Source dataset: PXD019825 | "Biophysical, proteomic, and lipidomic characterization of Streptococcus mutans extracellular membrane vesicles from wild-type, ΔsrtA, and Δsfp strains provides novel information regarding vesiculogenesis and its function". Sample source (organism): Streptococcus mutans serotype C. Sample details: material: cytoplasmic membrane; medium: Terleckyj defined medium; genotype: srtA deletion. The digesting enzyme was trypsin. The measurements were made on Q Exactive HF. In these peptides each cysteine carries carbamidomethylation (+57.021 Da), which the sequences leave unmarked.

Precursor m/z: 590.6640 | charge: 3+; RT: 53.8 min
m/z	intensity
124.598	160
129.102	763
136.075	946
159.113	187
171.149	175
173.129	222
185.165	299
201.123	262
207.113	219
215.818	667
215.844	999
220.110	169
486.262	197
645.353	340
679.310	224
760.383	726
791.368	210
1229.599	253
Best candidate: ISVIKNQNIDVIEER
Confidence: 90%
Error: +1.0 ppm
Explained intensity: 26%
Protein match: tRNA modification GTPase MnmE (mnmE, Q8DTT8)
Measured neutral mass: 1768.970 Da
Order taken from the database: I1-S2, V3-K5, N6-I9, V11-R15
Fragment annotation: a2 = 173.129, b2 = 201.123, y5 = 645.353, y6 = 760.383, y10 = 1229.599